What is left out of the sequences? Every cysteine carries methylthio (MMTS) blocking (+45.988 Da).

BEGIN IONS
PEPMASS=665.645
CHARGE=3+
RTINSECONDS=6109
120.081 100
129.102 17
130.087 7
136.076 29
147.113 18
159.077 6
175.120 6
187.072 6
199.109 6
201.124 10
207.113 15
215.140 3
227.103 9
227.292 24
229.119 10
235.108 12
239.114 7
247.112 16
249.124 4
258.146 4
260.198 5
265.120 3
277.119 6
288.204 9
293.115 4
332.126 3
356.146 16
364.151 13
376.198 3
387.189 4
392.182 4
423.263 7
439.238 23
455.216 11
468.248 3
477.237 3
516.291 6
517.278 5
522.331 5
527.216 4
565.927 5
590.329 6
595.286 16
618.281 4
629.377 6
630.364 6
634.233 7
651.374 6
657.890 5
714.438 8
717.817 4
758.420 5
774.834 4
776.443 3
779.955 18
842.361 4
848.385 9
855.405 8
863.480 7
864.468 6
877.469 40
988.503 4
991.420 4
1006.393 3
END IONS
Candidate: YAEYLDSFEPEEVYLK, 99%
Calculated mass: 1993.9197 Da; Share of listed intensity explained: 63%; Cleavages seen: 10 of 15; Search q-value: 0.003; Neutral mass: 1993.913 Da; Order not fixed by the main ion series: Y1-A2, L5-S7, F8-E9, P10-E11
Fragment matches: 120.081 F immonium, 129.102 y1-H2O, 130.087 y1-NH3, 136.076 Y immonium, 147.113 y1, 199.109 int(EP-CO), 201.124 int(LD-CO), 207.113 a2, 227.103 int(EP), 229.119 int(LD), 235.108 b2, 249.124 int(FE-CO), 260.198 y2, 265.120 int(EY-CO), 277.119 int(FE), 293.115 int(EY), 356.146 int(EPE), 364.151 b3, 392.182 int(YLD), 423.263 y3, 439.238 y7++, 455.216 int(PEEV), 477.237 int(AEYL), 522.331 y4, 527.216 b4, 618.281 int(PEEVY), 651.374 y5, 842.361 b7, 877.469 y7, 988.503 y8-H2O

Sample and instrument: Sample origin: Arabidopsis thaliana. Sample details: strain: Col-0; material: seedlings, 7-day-old; extract: streptavidin pull-down of biotinylated proteins, on-bead trypsin digest. Digested with trypsin. Recorded with HCD fragmentation (instrument: Orbitrap Exploris 480).